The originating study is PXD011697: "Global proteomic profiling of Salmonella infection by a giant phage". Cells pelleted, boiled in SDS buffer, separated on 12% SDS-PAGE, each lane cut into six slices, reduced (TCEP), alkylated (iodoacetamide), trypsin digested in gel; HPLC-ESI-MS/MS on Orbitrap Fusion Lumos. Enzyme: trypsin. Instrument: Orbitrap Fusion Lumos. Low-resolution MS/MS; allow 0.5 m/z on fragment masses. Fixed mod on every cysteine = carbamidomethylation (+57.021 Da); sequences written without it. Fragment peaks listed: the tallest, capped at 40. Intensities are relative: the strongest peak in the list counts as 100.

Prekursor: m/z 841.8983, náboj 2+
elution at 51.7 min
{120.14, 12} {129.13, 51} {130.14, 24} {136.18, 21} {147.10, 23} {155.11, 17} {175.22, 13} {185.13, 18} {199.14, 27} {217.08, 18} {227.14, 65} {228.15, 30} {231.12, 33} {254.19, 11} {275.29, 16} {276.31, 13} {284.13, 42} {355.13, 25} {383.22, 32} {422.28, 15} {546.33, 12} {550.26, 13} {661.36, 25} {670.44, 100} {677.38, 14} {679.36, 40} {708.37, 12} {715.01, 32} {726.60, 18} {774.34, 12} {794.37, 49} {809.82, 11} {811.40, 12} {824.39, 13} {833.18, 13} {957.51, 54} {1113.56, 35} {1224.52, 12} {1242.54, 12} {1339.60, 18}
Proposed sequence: DDLPEGVYN(deam)EQFKK (near certain)
Modified residues: deamidation on N9 | Formula: C75H111N17O27 | Calculated monoisotopic mass: 1681.7835 Da | Error: -0.9 ppm | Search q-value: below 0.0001 | Stretches of unproven order: G6-V7
What each peak is:
120.14	imm. F
129.13	y1-H2O
136.18	imm. Y
147.10	y1
231.12	b2
275.29	y2
422.28	y3
550.26	y4
661.36	y5-H2O or y11-H2O++
670.44	y11++
679.36	y5
708.37	b7-H2O
794.37	y6
833.18	prec-H2O++
957.51	y7
1113.56	y9
1224.52	y10-H2O
1242.54	y10
1339.60	y11